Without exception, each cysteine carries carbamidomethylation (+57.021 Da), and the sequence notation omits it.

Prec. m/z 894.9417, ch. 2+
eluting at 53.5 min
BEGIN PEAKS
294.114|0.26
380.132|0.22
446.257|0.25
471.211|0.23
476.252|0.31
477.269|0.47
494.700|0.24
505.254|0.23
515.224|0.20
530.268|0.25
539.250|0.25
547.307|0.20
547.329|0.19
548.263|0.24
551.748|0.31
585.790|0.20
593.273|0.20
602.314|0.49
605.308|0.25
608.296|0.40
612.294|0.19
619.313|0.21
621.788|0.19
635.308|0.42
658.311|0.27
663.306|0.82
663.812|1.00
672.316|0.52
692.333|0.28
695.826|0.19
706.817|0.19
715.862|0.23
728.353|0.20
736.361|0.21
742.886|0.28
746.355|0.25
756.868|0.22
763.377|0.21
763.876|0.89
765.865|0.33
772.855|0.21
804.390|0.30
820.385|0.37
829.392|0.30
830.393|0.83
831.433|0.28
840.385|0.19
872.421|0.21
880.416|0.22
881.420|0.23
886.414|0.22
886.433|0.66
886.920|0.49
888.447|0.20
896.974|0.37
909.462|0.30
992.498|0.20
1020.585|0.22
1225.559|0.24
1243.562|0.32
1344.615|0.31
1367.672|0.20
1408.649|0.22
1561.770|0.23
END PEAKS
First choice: LQPHEFQGGTFTISNL
Estimated confidence: 0.55
Other candidates: none of these [0.45]
Measured neutral mass: 1787.869 Da
Fragment assignments: 446.257 (y4), 476.252 (b4), 530.268 (y5-17), 539.250 (b10-18^2), 547.307 (y5), 548.263 (b10^2), 605.308 (b5), 621.788 (b11^2), 663.306 (b12-18^2), 663.812 (b12-17^2), 672.316 (b12^2), 763.377 (b14-18^2), 763.876 (b14-17^2), 765.865 (y14-17^2), 820.385 (b15-18^2), 829.392 (b15^2), 880.416 (b7), 881.420 (b7+i), 886.433 (prec-17^2), 909.462 (y9), 1225.559 (b11-17)

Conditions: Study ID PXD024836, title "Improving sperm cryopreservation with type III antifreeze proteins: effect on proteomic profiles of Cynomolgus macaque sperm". The sample: organism: Macaca fascicularis; material: sperm. Digestion protease: trypsin. Run on timsTOF Pro.